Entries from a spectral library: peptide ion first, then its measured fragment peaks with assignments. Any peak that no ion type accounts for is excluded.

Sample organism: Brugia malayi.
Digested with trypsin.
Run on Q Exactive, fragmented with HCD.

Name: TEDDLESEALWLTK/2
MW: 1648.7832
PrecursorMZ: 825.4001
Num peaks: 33
102.05 14 imm. E
129.10 22 y1-H2O
130.09 18 y1-NH3
147.11 31 y1
159.09 35 imm. W
199.07 16 int. ES-H2O
201.09 10 int. EA
201.12 14 int. DL-CO
203.10 100 a2
213.09 12 b2-H2O
215.14 17 int. LT
217.08 21 int. ES
229.12 11 int. DL
230.15 10 y2-H2O
231.10 59 b2
243.13 11 int. LE
248.16 46 y2
288.12 21 int. SEA
300.17 13 int. LW
328.11 16 b3-H2O
344.14 9 int. DDL
346.12 21 b3
361.24 34 y3
443.14 12 b4-H2O
461.15 29 b4
547.32 39 y4
556.22 11 b5-H2O
660.41 13 y5
731.44 16 y6
860.48 13 y7
947.52 49 y8
1076.56 45 y9
1419.70 20 y12
Probability correct: 0.99

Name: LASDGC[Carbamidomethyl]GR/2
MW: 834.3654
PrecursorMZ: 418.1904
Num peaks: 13
112.09 22 imm. R-NH3
133.04 21 imm. C(cam)
157.11 10 y1-H2O
157.13 63 a2
158.09 45 y1-NH3
175.12 100 y1
185.13 33 b2
215.11 11 y2-NH3
232.14 14 y2
449.19 79 y4
564.22 11 y5
651.25 92 y6
722.29 44 y7
Probability correct: 0.99